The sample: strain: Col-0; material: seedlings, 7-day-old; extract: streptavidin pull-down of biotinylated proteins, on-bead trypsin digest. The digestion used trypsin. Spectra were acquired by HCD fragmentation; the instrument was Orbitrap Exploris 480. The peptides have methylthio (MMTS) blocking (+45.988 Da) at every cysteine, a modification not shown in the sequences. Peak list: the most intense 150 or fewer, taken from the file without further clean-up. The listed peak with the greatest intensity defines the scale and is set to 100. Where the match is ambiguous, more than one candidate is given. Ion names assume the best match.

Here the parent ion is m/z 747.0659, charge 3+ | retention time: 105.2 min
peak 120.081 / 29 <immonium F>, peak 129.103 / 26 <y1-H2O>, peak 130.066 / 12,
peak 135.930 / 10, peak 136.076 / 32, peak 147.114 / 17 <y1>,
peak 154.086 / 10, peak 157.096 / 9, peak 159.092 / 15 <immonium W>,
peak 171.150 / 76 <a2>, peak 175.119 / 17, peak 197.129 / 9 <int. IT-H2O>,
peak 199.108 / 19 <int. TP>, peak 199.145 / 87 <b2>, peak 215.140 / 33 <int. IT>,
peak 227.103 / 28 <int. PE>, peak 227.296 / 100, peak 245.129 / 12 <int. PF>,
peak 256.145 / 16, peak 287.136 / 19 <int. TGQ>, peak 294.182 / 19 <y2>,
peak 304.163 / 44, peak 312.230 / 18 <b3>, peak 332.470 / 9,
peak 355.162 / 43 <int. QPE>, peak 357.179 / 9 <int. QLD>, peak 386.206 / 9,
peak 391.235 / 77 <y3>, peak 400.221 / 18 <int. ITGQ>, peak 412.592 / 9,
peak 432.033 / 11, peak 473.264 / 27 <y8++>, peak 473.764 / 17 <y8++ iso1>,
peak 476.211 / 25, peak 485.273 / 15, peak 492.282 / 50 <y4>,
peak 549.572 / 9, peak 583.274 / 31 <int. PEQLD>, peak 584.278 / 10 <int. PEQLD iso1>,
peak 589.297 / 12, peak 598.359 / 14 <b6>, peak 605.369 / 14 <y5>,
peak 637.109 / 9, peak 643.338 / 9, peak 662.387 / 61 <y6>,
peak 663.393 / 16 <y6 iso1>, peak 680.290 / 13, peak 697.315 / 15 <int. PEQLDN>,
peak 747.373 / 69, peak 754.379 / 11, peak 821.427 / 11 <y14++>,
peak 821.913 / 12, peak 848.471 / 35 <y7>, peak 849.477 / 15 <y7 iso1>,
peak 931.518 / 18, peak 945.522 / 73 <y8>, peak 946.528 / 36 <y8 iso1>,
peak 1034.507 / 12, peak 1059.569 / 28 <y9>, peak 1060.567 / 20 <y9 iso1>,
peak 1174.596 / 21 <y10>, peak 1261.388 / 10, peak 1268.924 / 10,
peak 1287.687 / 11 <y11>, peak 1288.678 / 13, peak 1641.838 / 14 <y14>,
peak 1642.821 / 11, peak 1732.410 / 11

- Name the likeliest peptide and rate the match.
    VVITGQPEQLDNPWGITPFK - 0.99